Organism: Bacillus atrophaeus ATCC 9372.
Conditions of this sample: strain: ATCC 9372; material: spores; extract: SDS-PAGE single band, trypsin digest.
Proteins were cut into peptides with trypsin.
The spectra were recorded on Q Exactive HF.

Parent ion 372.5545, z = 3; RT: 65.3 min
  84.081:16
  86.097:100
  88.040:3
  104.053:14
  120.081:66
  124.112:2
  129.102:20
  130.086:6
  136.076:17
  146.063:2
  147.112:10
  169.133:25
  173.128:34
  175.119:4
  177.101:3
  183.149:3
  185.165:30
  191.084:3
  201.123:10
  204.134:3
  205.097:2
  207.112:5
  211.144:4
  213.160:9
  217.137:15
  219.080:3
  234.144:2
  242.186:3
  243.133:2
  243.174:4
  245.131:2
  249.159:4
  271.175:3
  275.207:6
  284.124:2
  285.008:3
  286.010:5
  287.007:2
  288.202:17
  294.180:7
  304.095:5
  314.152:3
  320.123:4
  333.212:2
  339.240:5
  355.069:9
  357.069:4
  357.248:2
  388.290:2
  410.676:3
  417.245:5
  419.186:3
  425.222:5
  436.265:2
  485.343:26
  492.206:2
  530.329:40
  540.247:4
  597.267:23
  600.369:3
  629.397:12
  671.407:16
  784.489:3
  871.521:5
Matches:
  IMSLADPLKK - 99%
Modifications: none
Formula: C50H90N12O14S
Calculated mass: 1114.6420 Da
Bonds covered: 8 of 9
Protein: Tryptophan--tRNA ligase (trpS, A0ABN3Z9P5)
Residues: 184-193
Stretches of unproven order: I1-M2
Fragment ions: 84.081 is imm K-17; 86.097 is imm L/I; 88.040 is imm D; 104.053 is imm M; 129.102 is y1-18; 130.086 is y1-17; 147.112 is y1; 217.137 is a2; 243.174 is y4^2+; 245.131 is b2; 275.207 is y2; 284.124 is internal ADP; 314.152 is b3-18; 339.240 is internal PLK; 388.290 is y3; 436.265 is y8^2+; 485.343 is y4; 600.369 is y5; 671.407 is y6; 784.489 is y7; 871.521 is y8